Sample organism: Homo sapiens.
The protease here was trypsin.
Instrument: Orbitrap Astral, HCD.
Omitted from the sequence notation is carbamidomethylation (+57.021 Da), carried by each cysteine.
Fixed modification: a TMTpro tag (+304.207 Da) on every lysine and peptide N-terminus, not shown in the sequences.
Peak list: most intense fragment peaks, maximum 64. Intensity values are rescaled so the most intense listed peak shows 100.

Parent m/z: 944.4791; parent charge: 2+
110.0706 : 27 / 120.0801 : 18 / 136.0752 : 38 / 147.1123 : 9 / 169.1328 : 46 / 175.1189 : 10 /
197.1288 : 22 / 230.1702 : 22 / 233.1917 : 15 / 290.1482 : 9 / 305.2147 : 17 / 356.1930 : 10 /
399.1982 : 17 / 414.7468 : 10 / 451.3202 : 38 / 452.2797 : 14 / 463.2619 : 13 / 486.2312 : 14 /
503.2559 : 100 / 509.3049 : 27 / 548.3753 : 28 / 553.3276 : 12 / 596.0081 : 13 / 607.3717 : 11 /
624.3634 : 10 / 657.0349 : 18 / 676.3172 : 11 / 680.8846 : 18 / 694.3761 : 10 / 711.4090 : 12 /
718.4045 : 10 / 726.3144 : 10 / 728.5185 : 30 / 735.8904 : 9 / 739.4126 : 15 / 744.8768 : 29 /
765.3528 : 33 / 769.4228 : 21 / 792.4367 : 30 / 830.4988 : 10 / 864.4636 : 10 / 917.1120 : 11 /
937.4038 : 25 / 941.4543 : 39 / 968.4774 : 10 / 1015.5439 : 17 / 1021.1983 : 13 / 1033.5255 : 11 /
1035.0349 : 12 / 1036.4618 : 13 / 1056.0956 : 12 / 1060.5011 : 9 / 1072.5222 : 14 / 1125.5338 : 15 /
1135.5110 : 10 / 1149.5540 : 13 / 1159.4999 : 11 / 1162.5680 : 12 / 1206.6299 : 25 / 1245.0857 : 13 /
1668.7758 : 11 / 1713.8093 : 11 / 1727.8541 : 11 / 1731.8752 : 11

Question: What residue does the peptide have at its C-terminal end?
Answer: R = arginine.

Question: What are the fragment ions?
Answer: 503.2559 -> y5, 765.3528 -> y7, 937.4038 -> y9, 120.0801 -> immonium F, 305.2147 -> intact tag, 399.1982 -> y4-NH3, 739.4126 -> b3, 486.2312 -> y5-NH3, 1036.4618 -> y10, 1149.5540 -> y11, 711.4090 -> a3, 553.3276 -> b2, 175.1189 -> y1

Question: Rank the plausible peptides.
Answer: TFWIVGDFDSPSGR
Conf.: high
Runners-up: n/a

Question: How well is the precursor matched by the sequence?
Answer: The theoretical m/z is 944.4817, which gives an error of -2.7 ppm.

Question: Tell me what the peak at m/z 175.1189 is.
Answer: The ion y1 gives the peak at m/z 175.1189; it corresponds to the last residue (R), charge 1+.

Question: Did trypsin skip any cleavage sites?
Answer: Zero.